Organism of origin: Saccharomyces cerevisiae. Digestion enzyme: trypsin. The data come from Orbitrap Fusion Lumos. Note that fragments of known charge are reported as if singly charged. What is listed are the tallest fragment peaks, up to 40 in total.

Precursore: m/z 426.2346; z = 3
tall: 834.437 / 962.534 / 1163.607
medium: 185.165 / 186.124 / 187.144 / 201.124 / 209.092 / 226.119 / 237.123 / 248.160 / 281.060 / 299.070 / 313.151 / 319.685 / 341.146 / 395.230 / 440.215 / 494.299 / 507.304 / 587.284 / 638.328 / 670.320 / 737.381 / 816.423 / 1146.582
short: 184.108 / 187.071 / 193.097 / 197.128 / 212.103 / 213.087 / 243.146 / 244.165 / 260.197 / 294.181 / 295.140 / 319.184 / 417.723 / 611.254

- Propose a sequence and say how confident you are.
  {"ISNKPNEVFTK": "99%"}

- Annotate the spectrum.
    834.437 y7
  1163.607 y10
  962.534 y8
  395.230 y3
  248.160 y2
  1146.582 y10-NH3
  341.146 int. PNE
  816.423 y7-H2O
  494.299 y4
  440.215 int. PNEV
  201.124 b2
  737.381 y6
  587.284 int. PNEVF
  212.103 int. PN
  243.146 int. NK
  184.108 int. PN-CO
  417.723 y7++

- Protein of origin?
  Altered inheritance of mitochondria protein 9, mitochondrial (AIM9, P40053), residues 36 to 46.

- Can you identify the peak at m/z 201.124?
  m/z 201.124 represents b2, namely the first 2 residues (IS), charge 1+.

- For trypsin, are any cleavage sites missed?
  None present.